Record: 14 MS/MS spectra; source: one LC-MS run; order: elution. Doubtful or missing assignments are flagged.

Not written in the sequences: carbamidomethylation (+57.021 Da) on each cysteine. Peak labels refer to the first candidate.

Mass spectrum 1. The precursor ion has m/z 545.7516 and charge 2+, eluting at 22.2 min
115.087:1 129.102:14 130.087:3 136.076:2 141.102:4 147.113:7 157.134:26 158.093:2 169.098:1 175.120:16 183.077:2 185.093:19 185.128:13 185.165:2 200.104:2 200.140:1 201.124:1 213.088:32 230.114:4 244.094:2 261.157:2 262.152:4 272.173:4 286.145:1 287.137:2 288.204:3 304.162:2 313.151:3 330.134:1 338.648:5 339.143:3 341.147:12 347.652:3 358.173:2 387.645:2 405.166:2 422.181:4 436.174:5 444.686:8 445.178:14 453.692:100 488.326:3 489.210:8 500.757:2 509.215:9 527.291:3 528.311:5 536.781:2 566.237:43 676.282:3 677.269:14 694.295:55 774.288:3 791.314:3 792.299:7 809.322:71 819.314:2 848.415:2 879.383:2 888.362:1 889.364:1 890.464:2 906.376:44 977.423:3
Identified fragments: 175.120 y1, 262.152 y2, 422.181 y3, 509.215 y4, 566.237 y5, 694.295 y6, 347.652 y6^2, 809.322 y7, 405.166 y7^2, 906.376 y8, 453.692 y8^2, 489.210 y9^2, 185.128 b2, 158.093 y1-NH3, 676.282 y6-H2O, 677.269 y6-NH3, 338.648 y6-H2O^2, 791.314 y7-H2O, 792.299 y7-NH3, 888.362 y8-H2O, 444.686 y8-H2O^2, 445.178 y8-NH3^2, 157.134 a2, 141.102 internal-AP-CO, 169.098 internal-AP, 185.093 internal-PD-CO, 213.088 internal-PD, 244.094 internal-DQ, 341.147 internal-PDQ, 889.364 y8-H2O isotope
Candidates:
1. LAPDQGSCSR: confident, 99%
Bond coverage: 9 of 9; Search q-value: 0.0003; Protein: Kazal-like domain-containing protein (A0A8R2HQJ6); Taxon: Bombyx mori; Observed mass: 1089.489 Da

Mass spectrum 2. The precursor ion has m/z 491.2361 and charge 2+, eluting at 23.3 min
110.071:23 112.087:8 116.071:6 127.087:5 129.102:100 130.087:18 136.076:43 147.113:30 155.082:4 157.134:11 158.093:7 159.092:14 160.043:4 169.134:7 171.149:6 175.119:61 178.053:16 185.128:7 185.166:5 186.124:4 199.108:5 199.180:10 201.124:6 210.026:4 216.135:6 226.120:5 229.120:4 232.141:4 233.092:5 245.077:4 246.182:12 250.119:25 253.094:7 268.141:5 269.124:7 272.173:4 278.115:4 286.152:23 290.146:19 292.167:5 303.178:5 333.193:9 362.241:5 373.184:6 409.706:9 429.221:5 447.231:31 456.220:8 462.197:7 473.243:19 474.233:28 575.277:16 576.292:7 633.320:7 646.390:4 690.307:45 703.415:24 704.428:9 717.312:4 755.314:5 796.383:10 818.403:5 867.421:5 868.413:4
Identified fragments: 175.119 y1, 290.146 y2, 462.197 y4, 575.277 y5, 690.307 y6, 818.403 y7, 409.706 y7^2, 292.167 b2, 158.093 y1-NH3, 112.087 imm(R-NH3), 136.076 imm(Y)
Candidates:
1. YKDLGDDR: confident, 99%
Bond coverage: 6 of 7; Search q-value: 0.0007; Observed mass: 980.458 Da

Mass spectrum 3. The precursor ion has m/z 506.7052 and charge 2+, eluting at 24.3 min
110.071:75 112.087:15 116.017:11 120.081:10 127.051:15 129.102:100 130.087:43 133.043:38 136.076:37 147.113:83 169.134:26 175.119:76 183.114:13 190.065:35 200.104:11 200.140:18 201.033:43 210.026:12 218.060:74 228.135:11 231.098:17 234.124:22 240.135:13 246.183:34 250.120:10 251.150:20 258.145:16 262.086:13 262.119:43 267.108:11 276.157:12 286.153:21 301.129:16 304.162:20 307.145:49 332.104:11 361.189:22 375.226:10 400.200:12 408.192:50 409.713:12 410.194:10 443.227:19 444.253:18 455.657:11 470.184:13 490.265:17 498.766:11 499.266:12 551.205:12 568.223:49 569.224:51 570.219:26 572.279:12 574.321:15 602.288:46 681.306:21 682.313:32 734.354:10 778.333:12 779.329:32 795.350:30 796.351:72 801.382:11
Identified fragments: 147.113 y1, 307.145 y2, 408.192 y3, 568.223 y4, 681.306 y5, 795.350 y6, 218.060 b2, 332.104 b3, 129.102 y1-H2O, 130.087 y1-NH3, 190.065 a2, 133.043 imm(C(cam))
Candidates:
1. GCNLCTCK: confident, 99%
Bond coverage: 6 of 7; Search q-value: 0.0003; Protein: TIN-ag-RP (100144548, A0MA79); Taxon: Bombyx mori; Observed mass: 1011.396 Da

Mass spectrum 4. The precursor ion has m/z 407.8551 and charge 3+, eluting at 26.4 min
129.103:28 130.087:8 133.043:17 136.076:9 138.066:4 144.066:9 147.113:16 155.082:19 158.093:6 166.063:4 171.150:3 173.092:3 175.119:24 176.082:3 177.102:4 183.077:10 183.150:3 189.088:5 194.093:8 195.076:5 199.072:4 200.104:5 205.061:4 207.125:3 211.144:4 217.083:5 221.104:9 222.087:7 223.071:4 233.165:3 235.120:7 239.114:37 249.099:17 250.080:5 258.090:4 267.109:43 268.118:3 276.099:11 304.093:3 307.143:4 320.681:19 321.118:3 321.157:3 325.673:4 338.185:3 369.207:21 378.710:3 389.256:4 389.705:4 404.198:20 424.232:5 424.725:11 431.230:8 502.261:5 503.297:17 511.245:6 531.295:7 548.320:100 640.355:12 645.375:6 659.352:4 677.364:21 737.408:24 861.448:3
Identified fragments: 147.113 y1, 307.143 y2, 404.198 y3, 645.375 y5, 861.448 y7, 431.230 y7^2, 511.245 y8^2, 129.103 y1-H2O, 130.087 y1-NH3, 378.710 y6-H2O^2, 183.077 b2-H2O, 173.092 a2, 133.043 imm(C(cam))
Candidates:
1. EACSELKPCK: fairly confident, 90%
Bond coverage: 6 of 9; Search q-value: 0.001; Protein: Dumpy (692894, A0A8R2QU45); Taxon: Bombyx mori; Observed mass: 1220.543 Da

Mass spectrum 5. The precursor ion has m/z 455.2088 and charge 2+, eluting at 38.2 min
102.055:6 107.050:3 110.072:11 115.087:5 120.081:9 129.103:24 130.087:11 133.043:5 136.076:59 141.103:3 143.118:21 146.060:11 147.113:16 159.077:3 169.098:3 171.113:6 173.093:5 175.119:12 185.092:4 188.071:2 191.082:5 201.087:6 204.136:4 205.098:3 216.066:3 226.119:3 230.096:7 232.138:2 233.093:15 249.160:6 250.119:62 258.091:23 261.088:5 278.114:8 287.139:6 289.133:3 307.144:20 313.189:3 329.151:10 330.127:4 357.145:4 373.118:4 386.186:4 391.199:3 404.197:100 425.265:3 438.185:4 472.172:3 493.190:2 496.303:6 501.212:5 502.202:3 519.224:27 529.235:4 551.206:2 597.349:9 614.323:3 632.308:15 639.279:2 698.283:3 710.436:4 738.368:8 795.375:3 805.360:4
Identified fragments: 147.113 y1, 307.144 y2, 404.197 y3, 519.224 y4, 632.308 y5, 795.375 y6, 278.114 b2, 391.199 b3, 129.103 y1-H2O, 130.087 y1-NH3, 289.133 y2-H2O, 386.186 y3-H2O, 501.212 y4-H2O, 502.202 y4-NH3, 261.088 b2-NH3, 250.119 a2, 230.096 internal-PC-CO, 258.091 internal-PC, 373.118 internal-DPC, 133.043 imm(C(cam)), 136.076 imm(Y)
Candidates:
1. NYIDPCK: fairly confident, 90%
Bond coverage: 6 of 6; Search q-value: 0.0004; Observed mass: 908.403 Da

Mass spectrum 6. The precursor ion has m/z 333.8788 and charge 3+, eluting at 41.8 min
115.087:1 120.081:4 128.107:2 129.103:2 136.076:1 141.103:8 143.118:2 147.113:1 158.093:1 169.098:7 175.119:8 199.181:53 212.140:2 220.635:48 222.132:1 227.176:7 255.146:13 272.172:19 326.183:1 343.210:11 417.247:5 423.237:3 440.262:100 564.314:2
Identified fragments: 147.113 y1, 227.176 b2, 129.103 y1-H2O, 199.181 a2
Candidates:
1. ILDAVVNKK: fairly confident, 90%
Bond coverage: 2 of 8; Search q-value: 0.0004; Protein: Ketoreductase domain-containing protein (A0A8R1WG76); Taxon: Bombyx mori; Observed mass: 998.615 Da

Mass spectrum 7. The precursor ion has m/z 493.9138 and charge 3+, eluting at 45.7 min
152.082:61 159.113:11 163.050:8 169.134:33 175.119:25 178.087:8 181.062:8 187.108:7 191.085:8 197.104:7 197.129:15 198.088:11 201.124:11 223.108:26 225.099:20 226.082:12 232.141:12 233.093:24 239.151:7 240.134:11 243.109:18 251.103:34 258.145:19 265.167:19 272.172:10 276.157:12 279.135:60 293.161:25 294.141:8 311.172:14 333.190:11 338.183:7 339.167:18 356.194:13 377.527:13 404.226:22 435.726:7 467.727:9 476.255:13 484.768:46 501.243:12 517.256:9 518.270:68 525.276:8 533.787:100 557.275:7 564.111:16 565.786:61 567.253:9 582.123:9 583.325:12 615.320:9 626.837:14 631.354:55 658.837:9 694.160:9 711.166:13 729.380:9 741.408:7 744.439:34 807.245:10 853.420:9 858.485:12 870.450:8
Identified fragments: 175.119 y1, 272.172 y2, 467.727 y7^2, 517.256 y8^2, 565.786 y9^2, 377.527 y9^3, 615.320 y10^2, 658.837 y11^2, 251.103 b2, 870.450 y7-CH4SO, 435.726 y7-CH4SO^2, 533.787 y9-CH4SO^2, 557.275 y9-NH3^2, 626.837 y11-CH4SO^2, 233.093 b2-H2O, 223.108 a2
Candidates:
1. YSVPVETEM[Oxidation]RPR: confident, 99%
Bond coverage: 7 of 11; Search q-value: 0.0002; Observed mass: 1478.720 Da
Probable co-eluting peptide: QNLLNAASR (2+), giving 243.109 b2, 333.190 y3, 356.194 b3, 404.226 y4, 518.270 y5, 583.325 b5, 631.354 y6, 744.439 y7, 858.485 y8

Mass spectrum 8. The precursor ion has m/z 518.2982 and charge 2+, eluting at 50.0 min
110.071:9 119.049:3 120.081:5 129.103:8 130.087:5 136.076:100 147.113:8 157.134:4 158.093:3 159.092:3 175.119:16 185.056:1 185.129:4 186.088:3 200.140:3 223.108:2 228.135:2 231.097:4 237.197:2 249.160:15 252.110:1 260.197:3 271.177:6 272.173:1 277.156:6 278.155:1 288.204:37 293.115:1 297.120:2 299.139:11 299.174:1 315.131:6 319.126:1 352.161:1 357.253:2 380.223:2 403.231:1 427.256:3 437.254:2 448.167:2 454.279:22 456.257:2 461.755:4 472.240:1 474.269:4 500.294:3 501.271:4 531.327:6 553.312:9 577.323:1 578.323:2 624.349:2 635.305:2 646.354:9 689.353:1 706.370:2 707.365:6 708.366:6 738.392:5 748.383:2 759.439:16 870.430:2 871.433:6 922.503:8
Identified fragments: 175.119 y1, 288.204 y2, 403.231 y3, 531.327 y4, 646.354 y5, 759.439 y6, 380.223 y6^2, 922.503 y7, 461.755 y7^2, 277.156 b2, 748.383 b6, 158.093 y1-NH3, 271.177 y2-NH3, 249.160 a2, 472.240 internal-LDKD, 136.076 imm(Y)
Candidates:
1. IYLDKDLR: confident, 99%
Bond coverage: 7 of 7; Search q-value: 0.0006; Observed mass: 1034.582 Da

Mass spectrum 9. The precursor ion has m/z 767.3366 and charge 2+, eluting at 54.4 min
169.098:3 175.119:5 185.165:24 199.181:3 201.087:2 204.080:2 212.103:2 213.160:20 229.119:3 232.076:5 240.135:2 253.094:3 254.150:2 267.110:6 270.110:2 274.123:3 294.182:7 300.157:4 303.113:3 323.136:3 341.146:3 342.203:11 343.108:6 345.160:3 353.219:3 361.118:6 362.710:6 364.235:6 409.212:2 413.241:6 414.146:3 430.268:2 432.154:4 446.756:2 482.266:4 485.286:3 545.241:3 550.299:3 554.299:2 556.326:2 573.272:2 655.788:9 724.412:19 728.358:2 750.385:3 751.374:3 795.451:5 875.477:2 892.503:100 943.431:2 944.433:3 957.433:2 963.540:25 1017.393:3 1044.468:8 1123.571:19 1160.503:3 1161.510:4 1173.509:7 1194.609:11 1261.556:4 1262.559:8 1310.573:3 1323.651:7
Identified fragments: 175.119 y1, 409.212 y3, 943.431 y8, 274.123 b2
Candidates:
1. ICTSESEFGNAYR: fairly confident, 90%
Bond coverage: 4 of 12; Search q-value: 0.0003; Observed mass: 1532.659 Da

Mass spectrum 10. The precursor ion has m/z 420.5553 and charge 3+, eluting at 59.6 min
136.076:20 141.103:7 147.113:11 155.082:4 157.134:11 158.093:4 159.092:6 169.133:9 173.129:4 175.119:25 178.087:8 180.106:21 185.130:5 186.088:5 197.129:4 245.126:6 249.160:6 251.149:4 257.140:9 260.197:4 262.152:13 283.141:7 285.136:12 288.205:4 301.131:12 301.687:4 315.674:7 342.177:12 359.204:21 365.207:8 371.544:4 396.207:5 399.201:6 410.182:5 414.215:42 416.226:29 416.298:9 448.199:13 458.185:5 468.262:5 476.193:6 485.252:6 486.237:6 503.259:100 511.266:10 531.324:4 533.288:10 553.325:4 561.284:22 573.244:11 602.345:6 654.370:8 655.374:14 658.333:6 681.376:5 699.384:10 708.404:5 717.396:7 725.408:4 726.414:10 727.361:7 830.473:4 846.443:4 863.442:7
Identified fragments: 175.119 y1, 262.152 y2, 359.204 y3, 180.106 y3^2, 416.226 y4, 503.259 y5, 699.384 y7, 846.443 y8, 414.215 b3, 561.284 b4, 658.333 b5, 158.093 y1-NH3, 245.126 y2-NH3, 342.177 y3-NH3, 399.201 y4-NH3, 485.252 y5-H2O, 486.237 y5-NH3, 681.376 y7-H2O, 396.207 b3-H2O, 249.160 a2, 533.288 a4, 155.082 internal-GP, 169.133 internal-PV-CO, 197.129 internal-PV, 257.140 internal-HF-CO, 285.136 internal-HF, 301.131 internal-YH, 448.199 internal-YHF, 136.076 imm(Y)
Candidates:
1. LYHFPVSGPSR: confident, 99%
Bond coverage: 8 of 10; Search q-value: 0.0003; Observed mass: 1258.644 Da

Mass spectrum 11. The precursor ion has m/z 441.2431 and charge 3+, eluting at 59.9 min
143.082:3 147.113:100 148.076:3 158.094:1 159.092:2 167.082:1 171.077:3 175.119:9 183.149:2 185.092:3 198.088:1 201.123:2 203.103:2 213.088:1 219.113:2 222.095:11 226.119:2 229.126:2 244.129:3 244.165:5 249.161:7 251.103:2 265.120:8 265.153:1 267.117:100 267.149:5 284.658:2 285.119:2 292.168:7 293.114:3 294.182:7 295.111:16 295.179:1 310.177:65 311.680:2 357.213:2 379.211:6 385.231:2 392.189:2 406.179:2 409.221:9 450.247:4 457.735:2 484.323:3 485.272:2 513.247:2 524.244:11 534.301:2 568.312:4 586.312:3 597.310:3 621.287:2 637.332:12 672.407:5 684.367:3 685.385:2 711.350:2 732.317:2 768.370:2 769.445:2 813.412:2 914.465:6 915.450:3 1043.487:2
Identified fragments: nothing assigned
Candidates: no reliable match
Observed mass: 1320.707 Da

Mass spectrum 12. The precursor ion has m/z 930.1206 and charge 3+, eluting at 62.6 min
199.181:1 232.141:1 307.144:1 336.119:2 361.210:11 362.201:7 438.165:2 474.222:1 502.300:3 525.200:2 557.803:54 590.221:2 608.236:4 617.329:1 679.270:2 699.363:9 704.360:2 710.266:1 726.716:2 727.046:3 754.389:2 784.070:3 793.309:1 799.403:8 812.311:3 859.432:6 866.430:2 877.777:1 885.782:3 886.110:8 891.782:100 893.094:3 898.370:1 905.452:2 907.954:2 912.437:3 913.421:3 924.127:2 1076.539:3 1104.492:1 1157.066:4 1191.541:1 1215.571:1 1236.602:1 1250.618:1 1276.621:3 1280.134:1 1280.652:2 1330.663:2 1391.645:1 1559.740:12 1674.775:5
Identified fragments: 859.432 y8, 557.803 y10^2, 699.363 y13^2, 799.403 y15^2, 905.452 y17^2, 891.782 y25^3, 1076.539 b10, 1391.645 b13, 1559.740 b15, 1674.775 b16, 1157.066 b22^2, 1280.134 y24-NH3^2, 924.127 p-H2O^3
Candidates:
1. DPPEGDVIRPDAEPADVRPSQADSVR: fairly confident, 90%
Bond coverage: 9 of 25; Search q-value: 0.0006; Protein: Ras-related GTP-binding protein Rab11 (Q19KB8); Taxon: Bombyx mori; Observed mass: 2787.340 Da

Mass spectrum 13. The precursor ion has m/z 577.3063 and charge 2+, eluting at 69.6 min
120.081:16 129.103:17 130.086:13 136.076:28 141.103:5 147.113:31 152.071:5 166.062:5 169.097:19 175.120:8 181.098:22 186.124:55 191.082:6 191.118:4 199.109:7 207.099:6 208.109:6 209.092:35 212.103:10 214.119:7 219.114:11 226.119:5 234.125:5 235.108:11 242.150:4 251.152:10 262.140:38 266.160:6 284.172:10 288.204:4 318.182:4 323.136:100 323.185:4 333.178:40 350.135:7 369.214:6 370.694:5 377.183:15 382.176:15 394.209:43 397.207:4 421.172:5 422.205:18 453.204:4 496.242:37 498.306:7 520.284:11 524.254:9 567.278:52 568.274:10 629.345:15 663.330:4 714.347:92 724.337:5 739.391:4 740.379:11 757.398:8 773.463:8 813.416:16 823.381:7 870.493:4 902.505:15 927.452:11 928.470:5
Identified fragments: 147.113 y1, 284.172 y2, 498.306 y4, 629.345 y5, 757.398 y6, 870.493 y7, 397.207 b4, 129.103 y1-H2O, 130.086 y1-NH3, 266.160 y2-H2O, 739.391 y6-H2O, 740.379 y6-NH3, 370.694 y6-NH3^2, 369.214 a4
Candidates:
1. [Gln->pyro-Glu]-QTALQMTLHK: fairly confident, 90%
Bond coverage: 6 of 9; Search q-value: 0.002; Observed mass: 1152.598 Da
Probable co-eluting peptide: EPNVFAYADK (2+), giving 262.140 y2, 333.178 y3, 496.242 y4, 567.278 y5, 714.347 y6, 813.416 y7, 927.452 y8

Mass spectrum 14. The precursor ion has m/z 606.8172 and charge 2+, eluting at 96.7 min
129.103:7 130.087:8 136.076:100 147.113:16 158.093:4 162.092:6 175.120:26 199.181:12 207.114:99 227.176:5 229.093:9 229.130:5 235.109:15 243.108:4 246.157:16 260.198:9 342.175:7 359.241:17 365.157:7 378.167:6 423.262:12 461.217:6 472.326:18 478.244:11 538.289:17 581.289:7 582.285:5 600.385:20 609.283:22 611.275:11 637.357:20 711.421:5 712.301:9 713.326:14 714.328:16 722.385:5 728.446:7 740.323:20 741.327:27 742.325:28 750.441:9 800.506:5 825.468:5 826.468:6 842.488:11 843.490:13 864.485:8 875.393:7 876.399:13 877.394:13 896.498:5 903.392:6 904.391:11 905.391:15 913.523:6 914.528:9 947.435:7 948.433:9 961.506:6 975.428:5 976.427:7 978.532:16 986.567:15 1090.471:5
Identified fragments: 147.113 y1, 260.198 y2, 423.262 y3, 538.289 y4, 637.357 y5, 750.441 y6, 864.485 y7, 978.532 y8, 235.109 b2, 129.103 y1-H2O, 130.087 y1-NH3, 961.506 y8-NH3, 207.114 a2, 378.167 internal-VDY, 136.076 imm(Y)
Candidates:
1. SFNNLVDYLK: confident, 99%
Bond coverage: 8 of 9; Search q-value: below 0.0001; Protein: Juvenile hormone binding protein (brP1649, Q402D5); Taxon: Bombyx mori; Observed mass: 1211.620 Da

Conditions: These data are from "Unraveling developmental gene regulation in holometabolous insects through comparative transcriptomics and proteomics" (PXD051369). Biological source: Bombyx mori. Conditions of this sample: material: whole animal; time: pupa, day 3 post-pupation; stage: pupa. Peptides were generated by digestion with trypsin. Note that the data were acquired on Orbitrap Exploris 480 with HCD fragmentation.